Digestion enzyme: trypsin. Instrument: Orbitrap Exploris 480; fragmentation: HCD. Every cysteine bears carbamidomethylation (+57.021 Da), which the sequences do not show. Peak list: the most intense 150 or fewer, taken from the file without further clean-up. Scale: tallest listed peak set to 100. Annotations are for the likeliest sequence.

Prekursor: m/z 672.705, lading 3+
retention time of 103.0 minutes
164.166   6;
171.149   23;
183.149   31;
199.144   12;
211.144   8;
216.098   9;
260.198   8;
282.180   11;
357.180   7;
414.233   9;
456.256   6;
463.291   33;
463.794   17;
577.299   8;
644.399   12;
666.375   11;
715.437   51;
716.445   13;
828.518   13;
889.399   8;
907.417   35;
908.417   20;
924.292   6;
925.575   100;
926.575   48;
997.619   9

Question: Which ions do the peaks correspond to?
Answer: 260.198 y2; 644.399 y6; 715.437 y7; 828.518 y8; 925.575 y9; 463.291 y9++; 199.144 b2; 414.233 b4; 577.299 b5; 907.417 b8; 889.399 b8-H2O; 171.149 a2; 183.149 int(PI-CO); 211.144 int(PI); 216.098 int(SQ); 282.180 int(LAP); 357.180 int(DQL); 463.794 y9++ iso1; 716.445 y7 iso1; 908.417 b8 iso1; 926.575 y9 iso1

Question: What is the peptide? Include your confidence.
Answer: VVSQYSDQLAPIAVDAVLK [99%]

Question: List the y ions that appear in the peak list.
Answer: y2, y6, y7, y8 and y9.

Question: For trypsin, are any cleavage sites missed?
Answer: Zero.

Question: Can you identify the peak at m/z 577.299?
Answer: Ion: b5. m/z: 577.299. Corresponds to the first 5 residues (VVSQY), charge 1+.

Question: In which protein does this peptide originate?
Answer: T-complex protein 1 subunit delta (RvY_01149-1, A0A1D1ULC8, Ramazzottius varieornatus), residues 171 to 189.